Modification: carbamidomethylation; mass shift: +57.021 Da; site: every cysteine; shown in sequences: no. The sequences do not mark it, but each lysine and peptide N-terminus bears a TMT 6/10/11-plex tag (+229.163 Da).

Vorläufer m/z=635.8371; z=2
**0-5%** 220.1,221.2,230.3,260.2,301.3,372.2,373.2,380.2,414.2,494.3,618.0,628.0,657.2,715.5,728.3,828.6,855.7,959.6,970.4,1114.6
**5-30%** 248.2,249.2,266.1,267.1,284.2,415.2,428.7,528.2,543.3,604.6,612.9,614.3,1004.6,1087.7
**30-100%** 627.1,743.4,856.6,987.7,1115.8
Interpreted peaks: 284.2 [y(2)], 415.2 [y(3)], 528.2 [y(4)], 728.3 [y(6)], 970.4 [y(8)], 301.3 [b(1)], 414.2 [b(2)], 543.3 [b(3)], 614.3 [b(4)], 743.4 [b(5)], 856.6 [b(6)], 987.7 [b(7)], 1115.8 [b(8)], 266.1 [y(2)-H2O], 267.1 [y(2)-NH3], 828.6 [a(6)], 1087.7 [a(8)], 627.1 [parent-H2O^2+]
Peptide: ALEAEIMQH (very high, 99%)
Molecular formula: C52[13C]4H92N13[15N]O17S | Theoretical neutral mass: 1269.6590 Da | Precursor mass error: +0.5 ppm | Explained intensity: 85% | Bond coverage: 8 of 8 | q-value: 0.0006 | Protein match: Acetyl-CoA synthetase (PAPYR_1269, A0ABQ8UX06) | Species: Paratrimastix pyriformis | Measured neutral mass: 1269.660 Da | Termini: one end was not made by the enzyme | Order not fixed by the main ion series: none

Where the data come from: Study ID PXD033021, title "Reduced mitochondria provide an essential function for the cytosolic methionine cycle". Organism: Paratrimastix pyriformis. Recorded for this sample: material: cells; tmt channels: differential centrifugation subcellular fractions (LOPIT). For digestion, trypsin was used. For these measurements the instrument was Orbitrap Fusion and fragmentation was done by CID. MS2 resolution: low (0.5 m/z tolerance).